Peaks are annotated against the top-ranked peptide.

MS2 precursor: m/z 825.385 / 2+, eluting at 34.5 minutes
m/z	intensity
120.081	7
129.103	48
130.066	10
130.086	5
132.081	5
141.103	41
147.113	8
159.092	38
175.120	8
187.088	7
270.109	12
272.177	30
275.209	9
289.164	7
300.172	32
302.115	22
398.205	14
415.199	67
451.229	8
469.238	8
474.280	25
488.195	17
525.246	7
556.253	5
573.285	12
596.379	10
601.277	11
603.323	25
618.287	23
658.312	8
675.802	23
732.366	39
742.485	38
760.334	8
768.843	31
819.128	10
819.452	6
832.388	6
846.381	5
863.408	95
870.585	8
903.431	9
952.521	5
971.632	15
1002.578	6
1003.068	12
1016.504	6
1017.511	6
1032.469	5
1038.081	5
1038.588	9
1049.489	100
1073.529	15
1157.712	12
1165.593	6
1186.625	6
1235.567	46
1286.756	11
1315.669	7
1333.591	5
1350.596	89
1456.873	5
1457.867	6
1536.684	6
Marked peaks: 1049.489 = y8, 863.408 = y7, 1350.596 = y10, 415.199 = b3, 1235.567 = y9, 732.366 = y6, 159.092 = imm W, 300.172 = b2, 768.843 = y11^2, 272.177 = a2, 474.280 = y4, 603.323 = y5, 675.802 = y10^2, 618.287 = y9^2, 302.115 = internal WD, 488.195 = internal WDW, 573.285 = a4, 601.277 = b4, 175.120 = y1, 760.334 = y11-17^2, 525.246 = y8^2, 289.164 = y2, 1536.684 = y11, 846.381 = y7-17, 1032.469 = y8-17
Putative peptide: IWDWWMEEGKNR (confidence 99%)
Mods: none; Share of listed intensity explained: 65%; Cleavages seen: 10 of 11; Protein match: Sulfite reductase, dissimilatory-type subunit alpha (dsvA, P45574); Position in protein: 365-376; Neutral mass: 1648.755 Da

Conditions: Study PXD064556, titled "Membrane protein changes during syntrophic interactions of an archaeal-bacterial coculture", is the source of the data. The study covers Nitratidesulfovibrio vulgaris str. Hildenborough and Methanococcus maripaludis S2. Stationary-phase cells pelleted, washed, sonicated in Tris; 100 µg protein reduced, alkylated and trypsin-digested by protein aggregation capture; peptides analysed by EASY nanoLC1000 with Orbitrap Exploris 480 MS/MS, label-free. Sample details: material: whole cells; medium: CCMA medium, anaerobic, 37 °C; time: stationary phase. Peptides were generated by digestion with trypsin. Instrument = Orbitrap Exploris 480; fragmentation = HCD.